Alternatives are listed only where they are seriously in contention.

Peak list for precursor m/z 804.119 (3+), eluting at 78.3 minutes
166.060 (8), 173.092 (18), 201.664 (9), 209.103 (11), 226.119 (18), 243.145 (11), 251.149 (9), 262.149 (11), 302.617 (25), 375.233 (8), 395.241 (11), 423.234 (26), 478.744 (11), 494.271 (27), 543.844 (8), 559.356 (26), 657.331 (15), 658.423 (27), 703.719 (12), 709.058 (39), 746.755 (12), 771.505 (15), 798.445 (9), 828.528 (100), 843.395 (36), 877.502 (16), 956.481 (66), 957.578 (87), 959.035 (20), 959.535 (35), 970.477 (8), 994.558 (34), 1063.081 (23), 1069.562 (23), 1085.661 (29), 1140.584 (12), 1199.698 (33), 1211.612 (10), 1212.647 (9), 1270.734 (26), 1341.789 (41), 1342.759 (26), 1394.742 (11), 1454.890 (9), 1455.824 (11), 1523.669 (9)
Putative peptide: TAIHAYADLIAANKEGLVALLSR 99%
Modified residues: none | Calculated monoisotopic mass: 2409.3380 Da | Intensity explained: 83% | Cleavages seen: 18 of 22 | Protein match: aldehyde dehydrogenase (NAD(+)) (ASPBRDRAFT_50012, A0A1L9UZG1) | Position in protein: 69-91 | Precursor neutral mass: 2409.335 Da | Residues whose order the peaks leave open: T1-A2, A7-D8, A19-L20, S22-R23
Matched peaks: 828.53 -> y8; 957.58 -> y9; 956.48 -> b9; 1341.79 -> y13; 709.06 -> y20+++; 843.40 -> b8; 959.54 -> y18++ 13C; 994.56 -> y19++; 1199.70 -> y11; 1085.66 -> y10; 494.27 -> b5; 658.42 -> y6; 423.23 -> b4; 559.36 -> y5; 1270.73 -> y12; 1063.08 -> y20++; 1069.56 -> b10; 959.04 -> y18++; 173.09 -> b2; 877.50 -> y17++; 771.51 -> y7; 657.33 -> b6; 1140.58 -> b11; 746.76 -> y21+++; 209.10 -> internal HA; 262.15 -> y2; 395.24 -> a4; 243.15 -> internal NK; 478.74 -> b9++; 798.45 -> precursor-NH3+++; 251.15 -> internal IH; 375.23 -> y3

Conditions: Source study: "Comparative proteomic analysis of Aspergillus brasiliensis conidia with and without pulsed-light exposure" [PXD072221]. Species sampled: Aspergillus brasiliensis CBS 101740. Sample details: strain: CBS 101740; material: conidia; treatment: untreated control; dose: 0 J/cm2. Protease: trypsin. MS used: Q Exactive HF.